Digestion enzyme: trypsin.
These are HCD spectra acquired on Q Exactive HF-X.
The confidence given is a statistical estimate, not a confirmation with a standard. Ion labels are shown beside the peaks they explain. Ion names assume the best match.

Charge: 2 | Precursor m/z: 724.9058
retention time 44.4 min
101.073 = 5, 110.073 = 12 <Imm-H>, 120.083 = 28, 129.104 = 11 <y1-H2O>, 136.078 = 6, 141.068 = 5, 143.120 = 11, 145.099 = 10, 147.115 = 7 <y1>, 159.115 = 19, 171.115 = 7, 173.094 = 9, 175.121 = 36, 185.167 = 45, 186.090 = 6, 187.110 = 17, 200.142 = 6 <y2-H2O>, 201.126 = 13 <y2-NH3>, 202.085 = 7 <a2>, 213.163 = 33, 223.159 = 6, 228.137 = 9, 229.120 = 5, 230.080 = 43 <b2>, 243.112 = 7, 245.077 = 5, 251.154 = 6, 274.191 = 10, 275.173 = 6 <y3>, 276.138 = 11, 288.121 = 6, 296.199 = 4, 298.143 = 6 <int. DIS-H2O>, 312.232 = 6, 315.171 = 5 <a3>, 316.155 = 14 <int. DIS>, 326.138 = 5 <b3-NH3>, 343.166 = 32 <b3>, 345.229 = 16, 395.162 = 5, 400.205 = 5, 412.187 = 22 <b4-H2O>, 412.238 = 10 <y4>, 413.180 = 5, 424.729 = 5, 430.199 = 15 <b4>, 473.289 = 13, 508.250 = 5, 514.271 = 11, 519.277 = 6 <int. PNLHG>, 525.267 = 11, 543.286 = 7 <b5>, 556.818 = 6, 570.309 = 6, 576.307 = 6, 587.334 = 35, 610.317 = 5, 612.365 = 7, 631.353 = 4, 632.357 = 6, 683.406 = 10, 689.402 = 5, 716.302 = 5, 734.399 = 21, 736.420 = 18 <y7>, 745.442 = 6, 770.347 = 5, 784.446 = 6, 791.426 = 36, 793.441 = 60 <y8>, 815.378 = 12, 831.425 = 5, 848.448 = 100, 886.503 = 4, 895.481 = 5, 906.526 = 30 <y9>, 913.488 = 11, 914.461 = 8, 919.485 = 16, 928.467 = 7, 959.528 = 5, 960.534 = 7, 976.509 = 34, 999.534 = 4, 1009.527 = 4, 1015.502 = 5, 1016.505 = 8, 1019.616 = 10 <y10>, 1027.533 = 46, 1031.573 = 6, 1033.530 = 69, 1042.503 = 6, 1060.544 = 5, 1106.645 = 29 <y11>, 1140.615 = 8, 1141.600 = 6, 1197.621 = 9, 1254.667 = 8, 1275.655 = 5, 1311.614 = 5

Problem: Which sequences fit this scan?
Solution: NDISLLGPNLHGAK (0.99)
Probably mixed in: IVVYHATENLGGAGGFNQAVR, charge 3, m/z 725.05; its peaks: y1 (175.121), b2 (213.163), y2 (274.191), b3 (312.232), y3 (345.229), y4 (473.289), y5 (587.334), y6 (734.399), b7 (784.446), y7 (791.426), y8 (848.448), b8 (913.488), y9 (919.485), y10 (976.509), b9 (1027.533), y11 (1033.530), b10 (1140.615), b12 (1254.667)